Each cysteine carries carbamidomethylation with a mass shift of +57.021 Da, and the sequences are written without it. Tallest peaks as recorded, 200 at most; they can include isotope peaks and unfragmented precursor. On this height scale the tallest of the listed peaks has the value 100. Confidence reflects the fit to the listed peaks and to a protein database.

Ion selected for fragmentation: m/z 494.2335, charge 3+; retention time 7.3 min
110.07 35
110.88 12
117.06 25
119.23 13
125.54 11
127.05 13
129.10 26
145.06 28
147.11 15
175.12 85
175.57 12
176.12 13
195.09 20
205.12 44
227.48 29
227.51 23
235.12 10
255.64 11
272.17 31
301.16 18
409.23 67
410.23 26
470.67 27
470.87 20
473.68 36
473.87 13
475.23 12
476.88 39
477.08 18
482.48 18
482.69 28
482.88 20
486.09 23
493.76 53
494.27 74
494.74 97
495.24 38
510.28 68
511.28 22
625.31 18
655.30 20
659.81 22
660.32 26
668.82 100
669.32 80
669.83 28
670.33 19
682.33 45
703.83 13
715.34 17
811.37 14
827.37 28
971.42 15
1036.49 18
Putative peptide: GSGSRPGAEGDTPHR
Reliability: almost certain
Calculated mass: 1479.6815 Da
Mass error: -1.9 ppm
Matched intensity: 52%
Cleavages seen: 9 of 14
Source protein: DPYSL3 protein (DPYSL3, A7MBI5)
Order taken from the database: G3-R5, P6-A8, P13-H14
Peak identities: 175.12 (y1), 409.23 (y3), 205.12 (y3²⁺), 510.28 (y4), 255.64 (y4²⁺), 625.31 (y5), 682.33 (y6), 811.37 (y7), 1036.49 (y10), 668.82 (y13²⁺), 475.23 (y14³⁺), 145.06 (b2), 971.42 (b11), 659.81 (y13-H2O²⁺), 660.32 (y13-NH3²⁺), 703.83 (y14-NH3²⁺), 127.05 (b2-H2O), 117.06 (a2), 235.12 (int. PH), 110.07 (H immonium), 176.12 (y1+i), 410.23 (y3+i), 511.28 (y4+i), 669.32 (y13²⁺+i), 669.83 (y13²⁺+2i), 670.33 (y13²⁺+3i)

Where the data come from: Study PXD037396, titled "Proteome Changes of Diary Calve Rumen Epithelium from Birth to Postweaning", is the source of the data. Organism(s): Bos taurus. Conditions of this sample: strain: Holstein; material: rumen epithelium. Enzymatic digestion was performed using trypsin. Data were collected with HCD fragmentation on Q Exactive HF.